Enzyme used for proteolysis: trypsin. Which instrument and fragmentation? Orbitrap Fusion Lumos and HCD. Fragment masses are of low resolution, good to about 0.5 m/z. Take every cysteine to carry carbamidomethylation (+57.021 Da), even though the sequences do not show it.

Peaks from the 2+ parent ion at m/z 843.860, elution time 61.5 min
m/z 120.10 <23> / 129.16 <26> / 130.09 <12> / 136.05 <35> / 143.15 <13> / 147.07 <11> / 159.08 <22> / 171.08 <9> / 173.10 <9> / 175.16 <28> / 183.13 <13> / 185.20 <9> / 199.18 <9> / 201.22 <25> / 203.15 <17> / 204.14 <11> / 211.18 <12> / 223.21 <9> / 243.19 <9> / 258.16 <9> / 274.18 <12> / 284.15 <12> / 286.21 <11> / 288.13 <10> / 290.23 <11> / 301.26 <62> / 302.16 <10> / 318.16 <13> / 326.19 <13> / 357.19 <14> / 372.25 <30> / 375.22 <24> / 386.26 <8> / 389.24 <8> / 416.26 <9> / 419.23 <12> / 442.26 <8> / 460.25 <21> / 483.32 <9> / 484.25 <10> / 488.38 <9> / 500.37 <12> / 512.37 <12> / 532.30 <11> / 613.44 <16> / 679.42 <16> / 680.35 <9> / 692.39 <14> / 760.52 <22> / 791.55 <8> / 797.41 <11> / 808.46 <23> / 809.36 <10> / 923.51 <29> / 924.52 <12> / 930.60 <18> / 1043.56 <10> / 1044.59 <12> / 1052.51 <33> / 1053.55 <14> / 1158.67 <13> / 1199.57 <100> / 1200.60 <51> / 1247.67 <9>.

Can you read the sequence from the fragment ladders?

The precursor m/z of 843.860 at charge 2+ translates to a neutral mass of 1685.705 Da.

y ions read from the C-terminal end; the starting point is water plus a proton (19.018):
y2 290.23: +271.21 = a gap (could be D + R, in either order)
y3 419.23: +129.00 = E
y4 532.30: +113.07 = L/I
y5 679.42: +147.12 = F
y6 808.46: +129.04 = E
y7 923.51: +115.05 = D
y8 1052.51: +129.00 = E
y9 1199.57: +147.06 = F
From the end of the y ladder to the whole peptide (MH+): 487.14 = a gap, not read here

Here is the b series, read from the N-terminus and starting from a proton (1.007):
b2 203.15: +202.14 = a gap (could be A + M, or D + S, or T + T, in either order)
b3 318.16: +115.01 = D
b4 375.22: +57.06 = G
b5 488.38: +113.16 = L/I

These singly charged ions give only part of the sequence: [202.14]DGLFEDEFLE[271.21]. Any L could be I.

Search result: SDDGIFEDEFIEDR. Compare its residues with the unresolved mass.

202.14: SD, 202.059 by calculation
271.21: DR, 271.128 by calculation
Peptide mass: 1685.706 Da (calculated).

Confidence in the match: 0.99
Ions assigned: y9+ (1199.57) | y9+ isotope (1200.60) | y8+ (1052.51) | y7+ (923.51) | y1+ or a2+ (175.16) | b4+ (375.22) | immonium F (120.10) | y6+ (808.46) | a5+ (460.25) | b2+ (203.15) | y5+ (679.42) | y8+ isotope (1053.55) | b4-H2O+ (357.19) | b3+ (318.16) | y3+ (419.23) | y7+ isotope (924.52) | y4+ (532.30) | y2+ (290.23) | y6+ isotope (809.36) | b2-H2O+ (185.20) | b5+ (488.38) | y5+ isotope (680.35)